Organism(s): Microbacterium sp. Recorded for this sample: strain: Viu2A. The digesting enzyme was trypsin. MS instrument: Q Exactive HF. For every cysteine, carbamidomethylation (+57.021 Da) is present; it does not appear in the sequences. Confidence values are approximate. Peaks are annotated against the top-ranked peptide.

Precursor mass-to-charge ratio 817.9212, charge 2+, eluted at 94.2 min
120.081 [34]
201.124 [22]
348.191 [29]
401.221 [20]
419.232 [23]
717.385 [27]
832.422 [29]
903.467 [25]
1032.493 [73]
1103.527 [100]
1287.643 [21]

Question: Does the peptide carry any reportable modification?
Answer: Nope.

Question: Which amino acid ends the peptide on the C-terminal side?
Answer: Arginine [R].

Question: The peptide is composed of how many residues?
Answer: Its length is 16 residues.

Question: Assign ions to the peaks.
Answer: {"immonium F": 120.08, "b2": 201.12, "b3": 348.19, "b4-H2O": 401.22, "b4": 419.23, "y7": 717.39, "y8": 832.42, "y9": 903.47, "y10": 1032.49, "y11": 1103.53, "y13": 1287.64}

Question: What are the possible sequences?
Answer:
* SLFALAEADTGPSLSR (confident, 99%)

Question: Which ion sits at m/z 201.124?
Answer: m/z 201.124 is labelled b2, which refers to the first 2 residues (SL), charge 1+.